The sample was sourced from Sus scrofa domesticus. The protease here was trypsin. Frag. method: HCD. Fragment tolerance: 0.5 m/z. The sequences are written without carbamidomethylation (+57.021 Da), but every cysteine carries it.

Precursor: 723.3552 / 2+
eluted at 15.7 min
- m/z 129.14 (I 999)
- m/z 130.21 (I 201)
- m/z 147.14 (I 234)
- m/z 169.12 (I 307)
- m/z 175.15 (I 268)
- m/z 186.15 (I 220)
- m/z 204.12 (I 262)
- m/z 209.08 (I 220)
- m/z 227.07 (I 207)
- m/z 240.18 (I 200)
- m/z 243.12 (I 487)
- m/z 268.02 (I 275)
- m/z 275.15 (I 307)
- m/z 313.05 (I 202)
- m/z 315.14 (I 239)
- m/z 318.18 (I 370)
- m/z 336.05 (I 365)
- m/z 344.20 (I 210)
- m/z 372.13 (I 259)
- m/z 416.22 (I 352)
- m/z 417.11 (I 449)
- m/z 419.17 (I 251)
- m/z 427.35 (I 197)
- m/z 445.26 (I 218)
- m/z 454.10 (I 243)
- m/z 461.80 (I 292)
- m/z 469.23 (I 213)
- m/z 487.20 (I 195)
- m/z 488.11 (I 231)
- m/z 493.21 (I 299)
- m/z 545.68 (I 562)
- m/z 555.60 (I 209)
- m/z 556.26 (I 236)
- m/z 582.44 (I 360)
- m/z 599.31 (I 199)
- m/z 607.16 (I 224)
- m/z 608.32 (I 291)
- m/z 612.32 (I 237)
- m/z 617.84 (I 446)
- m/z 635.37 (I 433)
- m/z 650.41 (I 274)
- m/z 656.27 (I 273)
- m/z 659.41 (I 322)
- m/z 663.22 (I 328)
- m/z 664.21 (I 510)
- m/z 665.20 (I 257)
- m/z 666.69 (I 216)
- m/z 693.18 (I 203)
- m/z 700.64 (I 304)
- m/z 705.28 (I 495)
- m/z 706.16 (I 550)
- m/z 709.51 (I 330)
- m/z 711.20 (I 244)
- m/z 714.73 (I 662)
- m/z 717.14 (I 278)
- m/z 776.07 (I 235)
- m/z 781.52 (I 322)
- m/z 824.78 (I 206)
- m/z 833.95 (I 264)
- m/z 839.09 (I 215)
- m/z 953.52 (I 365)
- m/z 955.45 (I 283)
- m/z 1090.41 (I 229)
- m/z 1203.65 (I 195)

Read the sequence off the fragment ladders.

The uncharged mass of the precursor at m/z 723.3552 (2+) is 1444.696 Da.

y ladder, read from the C-terminal end, beginning with water plus a proton (19.018):
y1 147.14: +128.12 = K/Q
y2 204.12: +56.98 = G
y4 419.17: +215.05 = a gap consistent with K/Q + S, or N + T
y5 582.44: +163.27 = Y
y6 711.20: +128.76 = E
y8 953.52: +242.32 = a gap consistent with E + L/I, or K/Q + N
y9 1090.41: +136.89 = H
y10 1203.65: +113.24 = L/I
Intact peptide (MH+) less the final y ion: 242.05 = a gap consistent with E + L/I, or K/Q + N

b series read N-terminus first; origin at a proton (1.007):
b2 243.12: +242.11 = a gap consistent with E + L/I, or K/Q + N
b4 493.21: +250.09 = a gap consistent with H + L/I, or S + Y
b5 607.16: +113.95 = N

Between the cleavages of b 607.16 and y 711.20, by the precursor mass: 128.35 = K/Q

Result: [242.11]LHN(K/Q)EY[215.05]G(K/Q), incomplete where a mass is shown. L stands for leucine or isoleucine, which have the same mass.

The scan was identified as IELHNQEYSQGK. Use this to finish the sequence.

242.11 = IE (calculated 242.127)
215.05 = SQ (calculated 215.091)
Total: 1444.695 Da calculated, 1444.696 Da from the precursor.

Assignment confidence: 0.99
Ions assigned:
  129.14 y1-H2O
  147.14 y1
  186.15 y2-H2O
  204.12 y2
  243.12 b2
  315.14 y3-NH3
  419.17 y4
  493.21 b4
  545.68 y9^2
  582.44 y5
  607.16 b5
  650.41 b11^2
  711.20 y6
  714.73 precursor-H2O^2
  953.52 y8
  1090.41 y9
  1203.65 y10